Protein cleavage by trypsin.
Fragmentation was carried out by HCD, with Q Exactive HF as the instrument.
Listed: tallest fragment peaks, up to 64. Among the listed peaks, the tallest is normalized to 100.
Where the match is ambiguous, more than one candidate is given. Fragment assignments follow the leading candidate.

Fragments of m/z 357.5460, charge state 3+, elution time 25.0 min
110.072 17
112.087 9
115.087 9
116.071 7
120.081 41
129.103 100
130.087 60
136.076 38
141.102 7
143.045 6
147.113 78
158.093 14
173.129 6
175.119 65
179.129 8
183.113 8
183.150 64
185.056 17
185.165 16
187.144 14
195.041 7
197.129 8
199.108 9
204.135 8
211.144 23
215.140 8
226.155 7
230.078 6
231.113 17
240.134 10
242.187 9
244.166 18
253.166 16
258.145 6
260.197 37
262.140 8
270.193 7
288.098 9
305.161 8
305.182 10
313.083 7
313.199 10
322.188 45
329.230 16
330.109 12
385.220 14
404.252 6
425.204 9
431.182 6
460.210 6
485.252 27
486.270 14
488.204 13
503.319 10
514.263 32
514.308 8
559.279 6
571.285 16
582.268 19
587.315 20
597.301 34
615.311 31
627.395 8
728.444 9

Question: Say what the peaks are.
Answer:
m/z 147.113: y1
m/z 260.197: y2
m/z 179.129: y3++
m/z 270.193: b2
m/z 385.220: b3
m/z 514.263: b4
m/z 615.311: b5
m/z 129.103: y1-H2O
m/z 130.087: y1-NH3
m/z 242.187: y2-H2O
m/z 253.166: b2-NH3
m/z 597.301: b5-H2O
m/z 486.270: a4
m/z 587.315: a5
m/z 112.087: R-NH3 immonium

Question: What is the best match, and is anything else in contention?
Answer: LRDETVPLK
Posterior probability: 0.99
Other contenders: nothing close

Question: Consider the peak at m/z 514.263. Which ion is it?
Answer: You are looking at b4 at m/z 514.263, which corresponds to the first 4 residues (LRDE), charge 1+.

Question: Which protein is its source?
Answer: E3 ubiquitin-protein ligase RNF213 (Rnf213, E9Q555), residues 1975 to 1983.

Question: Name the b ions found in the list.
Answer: b2, b3, b4 and b5.

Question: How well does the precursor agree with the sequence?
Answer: With a calculated m/z of 357.5450, the error comes to +2.8 ppm.